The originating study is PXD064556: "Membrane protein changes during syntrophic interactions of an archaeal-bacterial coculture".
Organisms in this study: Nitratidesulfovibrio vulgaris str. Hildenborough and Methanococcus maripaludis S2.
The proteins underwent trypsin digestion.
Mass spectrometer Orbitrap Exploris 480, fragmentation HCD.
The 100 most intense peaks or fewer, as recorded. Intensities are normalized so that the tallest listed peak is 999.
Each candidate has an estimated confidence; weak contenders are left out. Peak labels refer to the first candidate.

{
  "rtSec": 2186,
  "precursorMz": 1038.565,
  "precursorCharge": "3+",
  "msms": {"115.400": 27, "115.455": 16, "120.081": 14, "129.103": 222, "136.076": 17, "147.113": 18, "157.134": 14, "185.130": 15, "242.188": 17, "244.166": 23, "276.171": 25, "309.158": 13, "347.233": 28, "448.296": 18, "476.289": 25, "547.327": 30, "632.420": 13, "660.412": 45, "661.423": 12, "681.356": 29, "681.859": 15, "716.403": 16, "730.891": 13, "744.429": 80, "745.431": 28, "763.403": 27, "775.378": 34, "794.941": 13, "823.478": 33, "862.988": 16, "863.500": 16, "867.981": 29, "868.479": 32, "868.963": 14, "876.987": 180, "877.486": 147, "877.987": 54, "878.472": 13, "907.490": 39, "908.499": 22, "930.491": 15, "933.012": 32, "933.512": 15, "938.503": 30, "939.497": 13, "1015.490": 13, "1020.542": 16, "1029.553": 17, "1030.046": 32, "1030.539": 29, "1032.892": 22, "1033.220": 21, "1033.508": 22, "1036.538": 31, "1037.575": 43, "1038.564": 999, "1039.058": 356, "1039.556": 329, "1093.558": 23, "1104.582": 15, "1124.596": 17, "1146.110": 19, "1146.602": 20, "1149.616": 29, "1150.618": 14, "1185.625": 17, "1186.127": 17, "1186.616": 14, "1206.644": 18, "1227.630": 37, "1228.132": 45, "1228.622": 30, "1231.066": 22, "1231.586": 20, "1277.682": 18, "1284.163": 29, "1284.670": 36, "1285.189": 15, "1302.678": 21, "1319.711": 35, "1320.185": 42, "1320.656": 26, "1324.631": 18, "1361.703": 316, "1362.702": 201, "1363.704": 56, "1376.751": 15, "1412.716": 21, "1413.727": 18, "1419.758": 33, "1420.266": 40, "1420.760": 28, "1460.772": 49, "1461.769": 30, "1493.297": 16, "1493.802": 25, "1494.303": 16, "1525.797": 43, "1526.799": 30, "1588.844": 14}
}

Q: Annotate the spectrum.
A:
y1+ +K: 147.113
y3+ +SI: 347.233
y7+: 744.429
y8+ +Y: 907.490
y9+ +E: 1036.538
y10+ +I: 1149.616
y12+ +PD: 1361.703
y12++: 681.356
y13+ +V: 1460.772
y13++: 730.891
y14++ +K: 794.941
y21++: 1146.110
y22++ +Y: 1227.630
y23++ +L: 1284.163
y26++ +SIA: 1419.758
y27++ +F: 1493.297
b2+ +KF: 276.171
b4+ +SI: 476.289
b5+ +A: 547.327
b6+ +L: 660.412
b7+ +Y: 823.478
b8+ +D: 938.503
b10+ +VS: 1124.596
b13+ +SSN: 1412.716
b14+ +L: 1525.797
b14++: 763.403
b16++ +KV: 876.987
b21++: 1185.625
y1-H2O+: 129.103
y2-H2O+: 242.188
y19-H2O++: 1030.046
b9-NH3+: 1020.542
b16-H2O++: 867.981
a4+: 448.296
a6+: 632.420
precursor+++: 1038.564
internal IA-CO: 157.134
internal IA: 185.130
F immonium: 120.081
Y immonium: 136.076
y12++ 13C: 681.859
y7+ 13C: 745.431
b16-H2O++ 13C: 868.479
b16++ 13C: 877.486
b16++ 13C2: 877.987
y8+ 13C: 908.499
y19-H2O++ 13C: 1030.539
y21++ 13C: 1146.602
y10+ 13C: 1150.618
b21++ 13C: 1186.127
y22++ 13C: 1228.132
y23++ 13C: 1284.670
y12+ 13C: 1362.702
y12+ 13C2: 1363.704
b13+ 13C: 1413.727
y26++ 13C: 1420.266
y26++ 13C2: 1420.760
y13+ 13C: 1461.769
y27++ 13C: 1493.802
y27++ 13C2: 1494.303
b14+ 13C: 1526.799

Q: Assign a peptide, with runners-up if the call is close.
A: KFSIALYDVSSSNLKVPDIEYPNSVSIK
Posterior probability: 0.90

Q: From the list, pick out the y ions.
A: y1, y3, y7, y8, y9, y10, y12, y13, y14, y21, y22, y23, y26 and y27.

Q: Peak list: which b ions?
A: b2, b4, b5, b6, b7, b8, b10, b13, b14, b16 and b21.

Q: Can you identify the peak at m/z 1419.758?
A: That's y26++ at m/z 1419.758, in other words the last 26 residues (SIALYDVSSSNLKVPDIEYPNSVSIK), charge 2+.